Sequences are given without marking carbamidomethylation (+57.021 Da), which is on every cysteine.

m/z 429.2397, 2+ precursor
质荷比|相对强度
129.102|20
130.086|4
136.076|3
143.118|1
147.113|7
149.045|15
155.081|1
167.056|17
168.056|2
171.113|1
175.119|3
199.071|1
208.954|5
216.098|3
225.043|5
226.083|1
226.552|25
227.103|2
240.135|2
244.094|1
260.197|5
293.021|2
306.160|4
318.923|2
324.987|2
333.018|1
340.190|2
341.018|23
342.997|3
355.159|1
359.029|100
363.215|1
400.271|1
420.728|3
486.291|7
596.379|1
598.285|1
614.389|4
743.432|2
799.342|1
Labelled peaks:
ion	m/z
y_1-H2O	129.102
y_1-NH3	130.086
y_1	147.113
a_2	216.098
b_2-H2O	226.083
b_2	244.094
y_2	260.197
b_3-NH3	355.159
y_6-H2O++	363.215
precursor-NH3++	420.728
y_4	486.291
y_5-H2O	596.379
b_5	598.285
y_5	614.389
y_6	743.432
Best candidate: NEKPELK
Assignment confidence: probable, 90%
Next best: none in contention
PTMs: none
Molecular formula: C37H64N10O13
Calculated mass: 856.4654 Da
Mass error: -0.7 ppm
Bonds covered: 5 of 6
Organism: Fervidobacterium changbaicum
Neutral mass: 856.465 Da
Order taken from the database: P4-E5

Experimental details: Sample from Fervidobacterium changbaicum. Recorded for this sample: strain: CBS-1; genome: CP026721. Digestion protease: trypsin. MS instrument: Orbitrap Exploris 480.